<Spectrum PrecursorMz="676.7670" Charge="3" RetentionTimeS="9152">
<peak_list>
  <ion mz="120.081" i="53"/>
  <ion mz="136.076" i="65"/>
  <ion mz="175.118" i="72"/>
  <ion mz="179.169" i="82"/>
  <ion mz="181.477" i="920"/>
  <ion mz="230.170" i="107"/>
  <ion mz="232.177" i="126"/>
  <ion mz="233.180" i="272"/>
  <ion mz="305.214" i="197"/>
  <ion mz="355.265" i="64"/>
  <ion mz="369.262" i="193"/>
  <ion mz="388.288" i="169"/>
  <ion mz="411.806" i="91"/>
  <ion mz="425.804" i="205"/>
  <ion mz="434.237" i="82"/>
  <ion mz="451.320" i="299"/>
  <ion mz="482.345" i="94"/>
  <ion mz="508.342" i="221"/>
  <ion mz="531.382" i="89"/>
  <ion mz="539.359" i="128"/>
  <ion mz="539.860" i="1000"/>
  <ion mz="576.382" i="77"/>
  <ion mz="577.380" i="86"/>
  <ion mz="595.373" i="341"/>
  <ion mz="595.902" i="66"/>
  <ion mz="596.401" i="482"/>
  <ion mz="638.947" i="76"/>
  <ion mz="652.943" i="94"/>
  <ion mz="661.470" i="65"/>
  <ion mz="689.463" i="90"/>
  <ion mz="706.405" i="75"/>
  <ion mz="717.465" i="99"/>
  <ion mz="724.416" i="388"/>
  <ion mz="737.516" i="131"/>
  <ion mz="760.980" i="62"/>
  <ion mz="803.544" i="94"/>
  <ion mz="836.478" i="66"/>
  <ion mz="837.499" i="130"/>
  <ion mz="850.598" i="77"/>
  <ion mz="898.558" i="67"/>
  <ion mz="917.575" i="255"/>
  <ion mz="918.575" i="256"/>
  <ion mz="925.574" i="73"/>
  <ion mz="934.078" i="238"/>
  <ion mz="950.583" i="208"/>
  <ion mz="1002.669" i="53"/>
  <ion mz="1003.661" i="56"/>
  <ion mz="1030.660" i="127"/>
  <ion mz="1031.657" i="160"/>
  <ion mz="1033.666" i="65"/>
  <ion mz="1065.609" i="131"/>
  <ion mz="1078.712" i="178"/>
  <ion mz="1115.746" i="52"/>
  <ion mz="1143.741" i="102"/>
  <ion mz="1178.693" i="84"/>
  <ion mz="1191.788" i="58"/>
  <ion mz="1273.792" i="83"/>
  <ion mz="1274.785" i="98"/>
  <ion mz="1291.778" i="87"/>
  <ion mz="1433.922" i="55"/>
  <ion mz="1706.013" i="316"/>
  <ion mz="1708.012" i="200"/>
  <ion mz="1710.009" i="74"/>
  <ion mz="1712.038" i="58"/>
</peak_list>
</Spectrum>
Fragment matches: 451.320: y1+, 508.342: y2+, 595.373: y3+, 724.416: y4+, 837.499: y5+, 950.583: y6+, 1065.609: y7+, 1178.693: y8+, 1291.778: y9+, 737.516: b1+, 369.262: b1++, 850.598: b2+, 425.804: b2++, 482.345: b3++, 1078.712: b4+, 539.860: b4++, 1191.788: b5+, 596.401: b5++, 652.943: b6++, 1433.922: b7+, 717.465: b7++, 760.980: b8++, 706.405: y4-H2O+, 305.214: cleaved tag
Peptide candidates:
  (tmtpro)-K(tmtpro)ILDLIESGK(tmtpro)	99%
Mods: a TMTpro tag on the N-terminus, a TMTpro tag on K1 and a TMTpro tag on K10
Molecular formula: C74[13C]21H165N15[15N]6O25
Theoretical neutral mass: 2027.2812 Da
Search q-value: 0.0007
Precursor neutral mass: 2027.279 Da

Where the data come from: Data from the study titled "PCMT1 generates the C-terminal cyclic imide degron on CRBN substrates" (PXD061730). Species listed for the study: Homo sapiens and Mus musculus. Proteolytic enzyme: trypsin. Peptides were fragmented with HCD and the spectra were recorded on Orbitrap Eclipse.